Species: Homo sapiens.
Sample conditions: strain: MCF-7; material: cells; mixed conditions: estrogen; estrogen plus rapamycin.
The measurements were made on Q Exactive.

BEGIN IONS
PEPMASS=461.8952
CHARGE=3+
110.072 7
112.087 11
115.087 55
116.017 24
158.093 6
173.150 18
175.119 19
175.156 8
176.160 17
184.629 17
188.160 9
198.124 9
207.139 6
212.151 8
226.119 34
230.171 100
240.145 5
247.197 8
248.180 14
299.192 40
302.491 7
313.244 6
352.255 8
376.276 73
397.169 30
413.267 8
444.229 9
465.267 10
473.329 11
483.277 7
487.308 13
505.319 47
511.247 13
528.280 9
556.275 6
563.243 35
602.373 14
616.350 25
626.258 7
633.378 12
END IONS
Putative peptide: [TMT6plex]-S[Phospho]PC[Carbamidomethyl]PQEK[TMT6plex] (firm)
Modified residues: a TMT 6/10/11-plex tag on the N-terminus, phosphorylation on S1, carbamidomethylation on C3 and a TMT 6/10/11-plex tag on K7; Molecular formula: C50[13C]8H97N12[15N]2O20PS; Intensity explained: 41%; Order taken from the database: P2-P4
Annotation: 376.276 [y1], 505.319 [y2], 633.378 [y3], 397.169 [b1], 487.308 [y2-H2O], 616.350 [y3-NH3], 556.275 [b3-H3PO4], 626.258 [a3], 230.171 [tag ion]